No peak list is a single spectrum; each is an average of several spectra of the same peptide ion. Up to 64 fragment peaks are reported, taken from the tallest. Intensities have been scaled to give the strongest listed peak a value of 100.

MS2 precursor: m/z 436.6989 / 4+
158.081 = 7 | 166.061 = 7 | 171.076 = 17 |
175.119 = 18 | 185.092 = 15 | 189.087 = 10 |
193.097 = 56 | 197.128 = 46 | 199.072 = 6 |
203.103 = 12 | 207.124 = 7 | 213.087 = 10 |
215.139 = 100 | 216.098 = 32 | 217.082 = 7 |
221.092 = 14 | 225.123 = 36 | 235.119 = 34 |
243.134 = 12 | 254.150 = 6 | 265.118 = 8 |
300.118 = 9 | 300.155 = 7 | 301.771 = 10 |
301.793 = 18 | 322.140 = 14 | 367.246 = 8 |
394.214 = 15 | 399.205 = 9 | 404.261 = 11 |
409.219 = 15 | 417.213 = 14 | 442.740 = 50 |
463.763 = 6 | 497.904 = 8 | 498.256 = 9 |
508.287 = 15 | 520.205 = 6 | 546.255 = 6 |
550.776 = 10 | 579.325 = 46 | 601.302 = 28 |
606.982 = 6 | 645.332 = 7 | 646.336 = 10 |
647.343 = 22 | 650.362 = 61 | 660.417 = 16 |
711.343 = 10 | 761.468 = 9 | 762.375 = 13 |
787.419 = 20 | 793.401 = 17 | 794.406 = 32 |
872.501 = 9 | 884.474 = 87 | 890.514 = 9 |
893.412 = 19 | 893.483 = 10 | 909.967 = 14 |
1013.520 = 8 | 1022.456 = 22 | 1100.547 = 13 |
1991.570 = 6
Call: ELGY[+79.9663]TSEPHAAVAYR - moderate, 75% or ELGYT[+79.9663]SEPHAAVAYR - very low, 25%
Positional isomers that this scan does not fully resolve.
Protein: Threonine synthase (thrC, P00934)
Fragment ions under the best match:
158.081 = 7 "n/a" | 166.061 = 7 "n/a" | 171.076 = 17 "internal TS-H2O" |
175.119 = 18 "y1" | 185.092 = 15 "n/a" | 189.087 = 10 "internal TS" |
193.097 = 56 "n/a" | 197.128 = 46 "n/a" | 199.072 = 6 "internal SE-H2O" |
203.103 = 12 "n/a" | 207.124 = 7 "internal PH-CO" | 213.087 = 10 "n/a" |
215.139 = 100 "a2" | 216.098 = 32 "n/a" | 217.082 = 7 "internal SE" |
221.092 = 14 "n/a" | 225.123 = 36 "b2-H2O" | 235.119 = 34 "internal PH" |
243.134 = 12 "b2" | 254.150 = 6 "n/a" | 265.118 = 8 "n/a" |
300.118 = 9 "n/a" | 300.155 = 7 "b3" | 301.771 = 10 "n/a" |
301.793 = 18 "n/a" | 322.140 = 14 "n/a" | 367.246 = 8 "n/a" |
394.214 = 15 "y7^2" | 399.205 = 9 "n/a" | 404.261 = 11 "n/a" |
409.219 = 15 "y3" | 417.213 = 14 "n/a" | 442.740 = 50 "y8^2" |
463.763 = 6 "n/a" | 497.904 = 8 "n/a" | 498.256 = 9 "y9-H2O^2" |
508.287 = 15 "y4" | 520.205 = 6 "n/a" | 546.255 = 6 "n/a" |
550.776 = 10 "y10^2" | 579.325 = 46 "y5" | 601.302 = 28 "y11^2" |
606.982 = 6 "n/a" | 645.332 = 7 "n/a" | 646.336 = 10 "n/a" |
647.343 = 22 "n/a" | 650.362 = 61 "y6" | 660.417 = 16 "n/a" |
711.343 = 10 "n/a" | 761.468 = 9 "n/a" | 762.375 = 13 "n/a" |
787.419 = 20 "y7" | 793.401 = 17 "n/a" | 794.406 = 32 "n/a" |
872.501 = 9 "n/a" | 884.474 = 87 "y8" | 890.514 = 9 "n/a" |
893.412 = 19 "n/a" | 893.483 = 10 "n/a" | 909.967 = 14 "n/a" |
1013.520 = 8 "y9" | 1022.456 = 22 "n/a" | 1100.547 = 13 "y10" |
1991.570 = 6 "n/a"

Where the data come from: The sample comes from Escherichia coli. Acquired with HCD fragmentation.